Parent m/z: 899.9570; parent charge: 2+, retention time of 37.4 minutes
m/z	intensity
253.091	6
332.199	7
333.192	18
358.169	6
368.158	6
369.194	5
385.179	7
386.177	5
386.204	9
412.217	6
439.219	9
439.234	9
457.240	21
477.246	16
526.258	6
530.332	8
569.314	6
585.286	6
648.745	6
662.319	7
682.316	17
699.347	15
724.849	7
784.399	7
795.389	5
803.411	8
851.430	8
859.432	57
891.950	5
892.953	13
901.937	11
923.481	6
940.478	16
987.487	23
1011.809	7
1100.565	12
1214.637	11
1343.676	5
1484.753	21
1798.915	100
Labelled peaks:
y2	333.19
y4	477.25
y8	859.43
y9	987.49
y10	1100.57
y14	1484.75
b5	386.20
b6	457.24
b8	699.35
b10	940.48
y7-H2O	784.40
b6-H2O	439.23
b8-NH3	682.32
b9-NH3	795.39
parent	1798.92
Proposed peptides:
  GSVAAAQNLQGPLDGSWK - almost certain, 99%
Modifications: none; Theoretical neutral mass: 1797.9010 Da; Cleavages seen: 8 of 17; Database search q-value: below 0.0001; Source protein: Uncharacterized protein (CCNA_03773, A0A0H3CFW6); Protein's organism: Caulobacter vibrioides; Observed mass: 1797.899 Da; Order taken from the database: G1-A4, Q7-N8, G11-D14, G15-S16, W17-K18

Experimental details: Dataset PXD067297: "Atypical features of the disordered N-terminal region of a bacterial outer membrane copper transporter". The specimen is from Caulobacter vibrioides NA1000. Sample details: strain: NA1000; medium: PYE. Digestion: trypsin. MS instrument: timsTOF Pro.